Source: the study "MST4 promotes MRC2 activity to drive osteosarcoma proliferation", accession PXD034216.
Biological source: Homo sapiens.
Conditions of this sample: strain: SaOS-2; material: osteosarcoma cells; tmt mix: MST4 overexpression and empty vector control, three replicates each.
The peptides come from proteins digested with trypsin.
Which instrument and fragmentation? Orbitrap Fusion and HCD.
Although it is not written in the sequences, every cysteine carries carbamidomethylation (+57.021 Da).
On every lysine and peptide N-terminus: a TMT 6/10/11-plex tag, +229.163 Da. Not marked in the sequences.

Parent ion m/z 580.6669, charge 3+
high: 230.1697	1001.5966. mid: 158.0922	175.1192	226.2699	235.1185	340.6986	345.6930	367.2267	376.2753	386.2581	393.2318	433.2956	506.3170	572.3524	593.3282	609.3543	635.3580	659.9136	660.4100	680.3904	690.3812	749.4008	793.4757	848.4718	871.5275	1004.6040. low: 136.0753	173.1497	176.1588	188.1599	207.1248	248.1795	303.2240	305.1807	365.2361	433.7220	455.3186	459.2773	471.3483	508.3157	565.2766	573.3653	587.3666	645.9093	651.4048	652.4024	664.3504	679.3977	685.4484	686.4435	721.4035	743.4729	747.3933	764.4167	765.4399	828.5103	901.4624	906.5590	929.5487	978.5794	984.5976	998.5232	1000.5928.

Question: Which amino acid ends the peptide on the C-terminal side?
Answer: Lysine, i.e. K.

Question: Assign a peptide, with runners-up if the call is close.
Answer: HIEALLGSPCGK [99%]

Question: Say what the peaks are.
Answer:
- intact tag, 230.17
- b3++, 305.18
- b4++, 340.70
- y4++, 345.69
- b1, 367.23
- y1, 376.28
- y2, 433.30
- y3, 593.33
- b3, 609.35
- b4, 680.39
- y4, 690.38
- b5, 793.48
- b6, 906.56

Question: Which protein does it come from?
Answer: Isoform 3 of Cysteine--tRNA ligase, cytoplasmic (CARS1, P49589-3), residues 72 to 83.

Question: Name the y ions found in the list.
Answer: y1, y2, y3 and y4.